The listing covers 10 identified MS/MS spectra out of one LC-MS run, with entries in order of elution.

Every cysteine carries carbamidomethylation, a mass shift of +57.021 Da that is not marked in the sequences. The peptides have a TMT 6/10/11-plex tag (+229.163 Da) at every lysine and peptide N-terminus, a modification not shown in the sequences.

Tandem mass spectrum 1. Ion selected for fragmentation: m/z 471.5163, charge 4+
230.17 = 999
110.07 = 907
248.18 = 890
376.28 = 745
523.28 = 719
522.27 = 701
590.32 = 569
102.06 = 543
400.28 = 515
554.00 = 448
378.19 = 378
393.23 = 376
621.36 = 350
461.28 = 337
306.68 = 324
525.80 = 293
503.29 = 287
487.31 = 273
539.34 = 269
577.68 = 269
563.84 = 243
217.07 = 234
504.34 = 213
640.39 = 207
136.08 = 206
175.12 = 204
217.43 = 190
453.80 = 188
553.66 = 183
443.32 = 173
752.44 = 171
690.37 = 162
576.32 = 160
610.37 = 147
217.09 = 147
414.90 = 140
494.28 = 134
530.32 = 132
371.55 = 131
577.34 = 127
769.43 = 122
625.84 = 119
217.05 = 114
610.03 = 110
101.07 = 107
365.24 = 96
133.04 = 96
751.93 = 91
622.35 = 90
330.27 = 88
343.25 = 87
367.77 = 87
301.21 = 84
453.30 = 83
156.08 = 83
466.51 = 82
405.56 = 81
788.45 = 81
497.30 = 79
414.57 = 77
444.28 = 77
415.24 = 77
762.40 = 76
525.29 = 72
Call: RLHGLDEEAEQK
Assignment confidence: 99%
Theoretical neutral mass: 1882.0314 Da
Precursor neutral mass: 1882.036 Da
Ions assigned:
- 230.17: tag ion
- 110.07: immonium H
- 376.28: y1
- 590.32: b8++
- 102.06: immonium E
- 461.28: b6++
- 525.80: b7++
- 487.31: y2-NH3
- 690.37: b10++
- 625.84: b9++
- 101.07: immonium Q

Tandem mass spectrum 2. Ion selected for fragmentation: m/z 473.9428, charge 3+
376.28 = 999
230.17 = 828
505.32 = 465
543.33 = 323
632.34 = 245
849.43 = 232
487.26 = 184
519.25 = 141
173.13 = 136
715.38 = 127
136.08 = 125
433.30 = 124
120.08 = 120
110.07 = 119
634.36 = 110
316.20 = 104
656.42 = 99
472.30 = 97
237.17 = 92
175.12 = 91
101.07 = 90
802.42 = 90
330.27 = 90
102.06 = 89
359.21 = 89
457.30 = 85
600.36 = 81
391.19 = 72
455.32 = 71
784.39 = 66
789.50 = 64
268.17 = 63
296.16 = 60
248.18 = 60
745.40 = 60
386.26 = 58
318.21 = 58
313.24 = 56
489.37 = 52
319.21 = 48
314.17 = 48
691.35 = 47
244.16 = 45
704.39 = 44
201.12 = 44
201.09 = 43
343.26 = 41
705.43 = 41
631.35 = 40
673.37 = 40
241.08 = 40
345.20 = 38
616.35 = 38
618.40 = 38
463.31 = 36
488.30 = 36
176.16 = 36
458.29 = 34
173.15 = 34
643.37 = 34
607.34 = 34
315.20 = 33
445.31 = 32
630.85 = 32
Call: EQLDSLEK
Assignment confidence: 99%
Theoretical neutral mass: 1418.8023 Da
Protein match: Mitochondrial potassium channel (Ccdc51, Q5PPN7)
Residues: 321-328
Precursor neutral mass: 1418.807 Da
Ions assigned:
- 376.28: y1
- 230.17: tag ion
- 505.32: y2
- 487.26: b2
- 715.38: b4
- 101.07: immonium Q
- 802.42: b5
- 102.06: immonium E
- 359.21: b1
- 600.36: b3
- 784.39: b5-H2O
- 244.16: y2-H2O++
- 705.43: y4
- 618.40: y3

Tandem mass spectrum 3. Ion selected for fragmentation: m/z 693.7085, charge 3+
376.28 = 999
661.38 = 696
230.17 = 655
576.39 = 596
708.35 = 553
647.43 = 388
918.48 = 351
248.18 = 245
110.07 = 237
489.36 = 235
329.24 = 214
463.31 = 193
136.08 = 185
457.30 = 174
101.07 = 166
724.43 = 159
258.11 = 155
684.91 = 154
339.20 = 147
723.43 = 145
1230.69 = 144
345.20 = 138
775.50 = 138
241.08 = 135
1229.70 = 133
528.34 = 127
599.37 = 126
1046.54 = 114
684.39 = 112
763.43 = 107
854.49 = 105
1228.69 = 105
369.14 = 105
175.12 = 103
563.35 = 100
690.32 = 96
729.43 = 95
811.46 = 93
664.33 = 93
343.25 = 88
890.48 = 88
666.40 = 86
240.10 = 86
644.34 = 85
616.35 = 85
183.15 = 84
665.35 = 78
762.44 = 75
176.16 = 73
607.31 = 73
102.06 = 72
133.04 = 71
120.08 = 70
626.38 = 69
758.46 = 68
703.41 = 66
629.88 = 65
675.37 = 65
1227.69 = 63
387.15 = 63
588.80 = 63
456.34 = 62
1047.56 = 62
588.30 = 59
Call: M(ox)TETPIQEEQASIK
Assignment confidence: 99%
Theoretical neutral mass: 2078.0971 Da
Protein match: RAN binding protein 10 (Ranbp10, D3Z7Z5)
Residues: 378-391
Precursor neutral mass: 2078.104 Da
Ions assigned:
- 376.28: y1
- 230.17: tag ion
- 576.39: y3
- 708.35: b4
- 647.43: y4
- 918.48: b6
- 489.36: y2
- 101.07: immonium Q
- 339.20: int. PIQ
- 775.50: y5
- 1046.54: b7
- 854.49: b6-CH4SO
- 369.14: int. QEE-H2O
- 102.06: immonium E
- 758.46: y5-NH3
- 387.15: int. QEE

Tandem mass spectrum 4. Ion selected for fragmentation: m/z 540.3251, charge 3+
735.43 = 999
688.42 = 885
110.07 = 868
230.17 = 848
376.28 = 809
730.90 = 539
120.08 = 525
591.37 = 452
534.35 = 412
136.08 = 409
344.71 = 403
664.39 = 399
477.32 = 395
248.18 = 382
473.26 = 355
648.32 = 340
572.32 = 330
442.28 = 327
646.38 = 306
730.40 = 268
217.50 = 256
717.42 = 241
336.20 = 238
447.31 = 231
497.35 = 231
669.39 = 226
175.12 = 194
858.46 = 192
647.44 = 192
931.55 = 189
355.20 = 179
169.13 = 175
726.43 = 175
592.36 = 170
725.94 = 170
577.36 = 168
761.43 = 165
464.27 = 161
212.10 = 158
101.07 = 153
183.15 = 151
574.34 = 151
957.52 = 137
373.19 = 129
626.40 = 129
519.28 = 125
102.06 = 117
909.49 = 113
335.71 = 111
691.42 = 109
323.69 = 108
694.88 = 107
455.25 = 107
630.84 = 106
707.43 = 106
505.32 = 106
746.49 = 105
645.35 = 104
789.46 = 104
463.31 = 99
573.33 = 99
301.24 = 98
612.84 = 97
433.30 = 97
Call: AYLSAPVPNTK
Assignment confidence: 99%
Theoretical neutral mass: 1617.9496 Da
Protein match: Paladin (Pald1, D3ZCT5)
Residues: 584-594
Precursor neutral mass: 1617.953 Da
Ions assigned:
- 735.43: b5
- 688.42: y4
- 230.17: tag ion
- 376.28: y1
- 591.37: y3
- 136.08: immonium Y
- 344.71: y4++
- 664.39: b4
- 477.32: y2
- 646.38: b4-H2O
- 717.42: b5-H2O
- 336.20: y4-NH3++
- 931.55: b7
- 355.20: int. SAPV
- 577.36: b3
- 464.27: b2
- 574.34: y3-NH3
- 335.71: y4-H2O++
- 707.43: a5

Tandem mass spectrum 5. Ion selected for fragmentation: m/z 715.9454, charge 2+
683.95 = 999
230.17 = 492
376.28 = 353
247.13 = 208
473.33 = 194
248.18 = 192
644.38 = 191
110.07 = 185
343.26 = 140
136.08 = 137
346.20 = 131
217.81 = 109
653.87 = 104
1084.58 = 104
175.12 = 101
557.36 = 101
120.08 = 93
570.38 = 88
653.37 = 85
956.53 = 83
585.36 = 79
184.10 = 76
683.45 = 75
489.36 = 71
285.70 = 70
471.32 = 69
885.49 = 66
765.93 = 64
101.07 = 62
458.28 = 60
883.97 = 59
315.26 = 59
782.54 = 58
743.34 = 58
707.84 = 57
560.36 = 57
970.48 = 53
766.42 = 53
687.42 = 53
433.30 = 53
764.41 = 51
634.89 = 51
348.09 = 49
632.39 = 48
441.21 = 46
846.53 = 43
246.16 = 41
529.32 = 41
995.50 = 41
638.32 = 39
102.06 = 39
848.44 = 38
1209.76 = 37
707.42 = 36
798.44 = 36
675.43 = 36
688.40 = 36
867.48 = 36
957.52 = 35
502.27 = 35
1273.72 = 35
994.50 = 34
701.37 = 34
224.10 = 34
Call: IQNPM(ox)ILK
Assignment confidence: 98%
Theoretical neutral mass: 1429.8733 Da
Protein match: Neurobeachin (Nbea, A0A8I6AP41)
Residues: 831-838
Precursor neutral mass: 1429.876 Da
Ions assigned:
- 683.95: parent-CH4SO++
- 230.17: tag ion
- 376.28: y1
- 343.26: b1
- 557.36: a3
- 585.36: b3
- 489.36: y2
- 471.32: b2
- 101.07: immonium Q
- 315.26: a1
- 782.54: y5-CH4SO
- 846.53: y5

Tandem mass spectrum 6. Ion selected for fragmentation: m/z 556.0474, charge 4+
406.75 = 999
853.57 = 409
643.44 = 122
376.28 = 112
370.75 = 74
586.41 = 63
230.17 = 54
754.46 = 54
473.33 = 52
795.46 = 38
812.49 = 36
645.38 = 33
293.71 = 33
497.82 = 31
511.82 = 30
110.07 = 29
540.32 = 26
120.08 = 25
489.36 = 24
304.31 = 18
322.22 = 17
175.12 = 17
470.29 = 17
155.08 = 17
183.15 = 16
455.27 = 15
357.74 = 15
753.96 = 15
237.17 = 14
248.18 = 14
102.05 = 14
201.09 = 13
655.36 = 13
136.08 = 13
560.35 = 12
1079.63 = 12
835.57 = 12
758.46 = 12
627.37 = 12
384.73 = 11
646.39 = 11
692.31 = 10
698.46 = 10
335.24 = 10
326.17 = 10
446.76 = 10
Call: ASLGSLEGEAEAETSSPK
Assignment confidence: 90%
Theoretical neutral mass: 2220.1527 Da
Protein match: AHNAK nucleoprotein (Ahnak, A0ABK0LFP9)
Residues: 5543-5560
Precursor neutral mass: 2220.160 Da
Ions assigned:
- 376.28: y1
- 230.17: tag ion
- 473.33: y2
- 645.38: b5
- 237.17: y2++
- 102.05: immonium E
- 758.46: b6
- 627.37: b5-H2O

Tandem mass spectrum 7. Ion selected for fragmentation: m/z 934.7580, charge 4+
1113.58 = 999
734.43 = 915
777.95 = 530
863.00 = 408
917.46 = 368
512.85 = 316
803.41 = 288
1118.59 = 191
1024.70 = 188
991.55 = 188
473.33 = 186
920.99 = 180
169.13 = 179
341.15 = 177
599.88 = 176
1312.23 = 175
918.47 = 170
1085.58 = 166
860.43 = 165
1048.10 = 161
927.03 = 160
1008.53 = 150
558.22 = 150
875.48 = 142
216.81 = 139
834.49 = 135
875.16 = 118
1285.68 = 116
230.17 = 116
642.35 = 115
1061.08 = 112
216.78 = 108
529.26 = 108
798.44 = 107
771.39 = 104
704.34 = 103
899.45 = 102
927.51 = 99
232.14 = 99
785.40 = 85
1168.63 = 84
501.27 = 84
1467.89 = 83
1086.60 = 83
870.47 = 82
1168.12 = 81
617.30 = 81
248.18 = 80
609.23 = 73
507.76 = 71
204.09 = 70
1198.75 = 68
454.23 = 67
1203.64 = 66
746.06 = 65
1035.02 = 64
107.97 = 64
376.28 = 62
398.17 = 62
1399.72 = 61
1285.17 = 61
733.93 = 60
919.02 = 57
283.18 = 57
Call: ADSNSVGGPVPSSSGILEQGLSPGDSSPPKPK
Assignment confidence: 99%
Theoretical neutral mass: 3734.9935 Da
Protein match: Rho GTPase-activating protein 17 (Arhgap17, Q99N37)
Residues: 549-580
Precursor neutral mass: 3735.003 Da
Ions assigned:
- 1113.58: b10
- 734.43: y10++
- 777.95: y11++
- 863.00: y13++
- 917.46: b8
- 512.85: y5++
- 803.41: b6
- 1024.70: y5
- 991.55: y15++
- 473.33: y2
- 599.88: y7++
- 1312.23: y22++
- 1085.58: a10
- 860.43: b7
- 1048.10: y16++
- 927.03: y14++
- 834.49: y12++
- 230.17: tag ion
- 529.26: int. PSSSGI
- 704.34: b5
- 899.45: b8-H2O
- 785.40: b6-H2O
- 1198.75: y7
- 376.28: y1

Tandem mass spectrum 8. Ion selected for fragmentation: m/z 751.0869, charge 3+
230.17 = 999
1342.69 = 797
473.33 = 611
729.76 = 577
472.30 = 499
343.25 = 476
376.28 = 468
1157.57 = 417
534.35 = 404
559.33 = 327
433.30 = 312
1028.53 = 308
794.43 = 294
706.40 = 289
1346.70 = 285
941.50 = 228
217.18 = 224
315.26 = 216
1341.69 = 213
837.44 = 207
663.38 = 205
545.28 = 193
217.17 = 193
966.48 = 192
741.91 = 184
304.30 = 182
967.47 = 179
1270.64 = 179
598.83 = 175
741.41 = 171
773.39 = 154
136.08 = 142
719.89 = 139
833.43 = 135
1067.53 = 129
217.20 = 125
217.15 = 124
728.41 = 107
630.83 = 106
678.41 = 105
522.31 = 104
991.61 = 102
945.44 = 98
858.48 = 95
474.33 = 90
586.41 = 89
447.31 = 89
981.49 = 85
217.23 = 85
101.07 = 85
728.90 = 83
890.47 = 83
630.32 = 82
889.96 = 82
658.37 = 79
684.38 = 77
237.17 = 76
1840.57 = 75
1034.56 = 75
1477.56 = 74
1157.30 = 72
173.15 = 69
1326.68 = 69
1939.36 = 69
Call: DSLRPSM(ox)IDELYLPK
Assignment confidence: 90%
Theoretical neutral mass: 2250.2336 Da
Precursor neutral mass: 2250.239 Da
Ions assigned:
- 230.17: tag ion
- 473.33: y2
- 729.76: parent-CH4SO+++
- 376.28: y1
- 136.08: immonium Y
- 833.43: b12++
- 630.83: b9++
- 991.61: y6
- 586.41: y3
- 889.96: b13++
- 684.38: b4-NH3
- 237.17: y2++
Probable co-eluting peptide: LESFMETGK, charge 2, m/z 750.41; its peaks: y2 433.30, b2 472.30, y3 534.35, b3 559.33, b4 706.40, y5 794.43, b5 837.44, y6 941.50, b6 966.48, y7 1028.53, b7 1067.53, y8 1157.57

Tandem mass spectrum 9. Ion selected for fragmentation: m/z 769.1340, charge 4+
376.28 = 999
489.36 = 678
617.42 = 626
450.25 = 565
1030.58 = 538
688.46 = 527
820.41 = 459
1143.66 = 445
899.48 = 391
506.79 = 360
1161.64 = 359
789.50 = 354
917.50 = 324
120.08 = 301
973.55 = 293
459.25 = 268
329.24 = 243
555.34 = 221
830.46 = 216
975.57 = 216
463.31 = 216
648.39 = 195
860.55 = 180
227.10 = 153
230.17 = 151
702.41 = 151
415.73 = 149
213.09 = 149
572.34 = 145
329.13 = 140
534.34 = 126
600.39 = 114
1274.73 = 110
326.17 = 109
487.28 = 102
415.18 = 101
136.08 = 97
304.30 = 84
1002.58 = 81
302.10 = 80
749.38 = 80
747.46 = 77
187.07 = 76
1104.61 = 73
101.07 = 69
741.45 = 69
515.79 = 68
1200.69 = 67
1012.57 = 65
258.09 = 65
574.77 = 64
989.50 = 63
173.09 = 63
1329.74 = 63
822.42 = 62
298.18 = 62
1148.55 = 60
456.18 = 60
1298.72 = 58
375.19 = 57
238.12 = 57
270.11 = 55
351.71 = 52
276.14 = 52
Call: DSLM(ox)GAPCAMVSFYPDIPEVNASK
Assignment confidence: 90%
Theoretical neutral mass: 3072.5012 Da
Precursor neutral mass: 3072.507 Da
Ions assigned:
- 376.28: y1
- 820.41: b6
- 120.08: immonium F
- 973.55: y7
- 463.31: y2
- 648.39: y4
- 230.17: tag ion
- 329.13: int. APC
- 534.34: y3
- 326.17: int. PDI
- 487.28: y7++
- 136.08: immonium Y
- 749.38: b5
- 747.46: y5
- 1298.72: y10
Probable co-eluting peptide: VPEFQSLIGEDATAQLK, charge 3, m/z 768.77; its peaks: y2 489.36, b3 555.34, y3 617.42, y4 688.46, y5 789.50, b5 830.46, y6 860.55, b6 917.50, y7 975.57, b7 1030.58, y8 1104.61, b8 1143.66, y9 1161.64, b9 1200.69, b10 1329.74

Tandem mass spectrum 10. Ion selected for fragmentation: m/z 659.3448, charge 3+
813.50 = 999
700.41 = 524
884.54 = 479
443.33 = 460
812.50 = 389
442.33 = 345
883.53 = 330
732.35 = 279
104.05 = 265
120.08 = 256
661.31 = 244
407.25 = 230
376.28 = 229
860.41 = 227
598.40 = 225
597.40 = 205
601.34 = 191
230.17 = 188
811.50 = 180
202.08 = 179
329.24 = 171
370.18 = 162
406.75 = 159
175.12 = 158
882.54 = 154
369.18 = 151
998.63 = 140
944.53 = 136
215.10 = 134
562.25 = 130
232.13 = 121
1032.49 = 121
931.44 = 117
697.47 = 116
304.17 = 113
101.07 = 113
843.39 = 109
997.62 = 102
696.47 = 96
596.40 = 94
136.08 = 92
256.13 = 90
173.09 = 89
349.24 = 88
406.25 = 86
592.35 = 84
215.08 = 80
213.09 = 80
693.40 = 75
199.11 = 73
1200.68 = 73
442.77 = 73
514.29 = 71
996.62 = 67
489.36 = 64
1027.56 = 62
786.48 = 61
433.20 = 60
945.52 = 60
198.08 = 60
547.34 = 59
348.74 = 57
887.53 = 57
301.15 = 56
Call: IEEVLMTAQAVEEER
Assignment confidence: 99%
Theoretical neutral mass: 1975.0135 Da
Protein match: Rho guanine nucleotide exchange factor 12 (Arhgef12, Q5BMA6)
Residues: 526-540
Precursor neutral mass: 1975.013 Da
Ions assigned:
- 813.50: b5
- 700.41: b4
- 732.35: y6
- 104.05: immonium M
- 661.31: y5
- 860.41: y7
- 601.34: b3
- 230.17: tag ion
- 175.12: y1
- 944.53: b6
- 562.25: y4
- 1032.49: y9
- 931.44: y8
- 304.17: y2
- 101.07: immonium Q
- 843.39: y7-NH3
- 1027.56: b7-H2O
- 433.20: y3
- 301.15: int. TAQ

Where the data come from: Organism of origin: Rattus norvegicus. Recorded for this sample: material: adenohypophysis; multiplexed conditions: negative control and GnRH (gonadorelin) treated. Cleaved with trypsin. The instrument in this experiment was Q Exactive HF; ions were fragmented by HCD.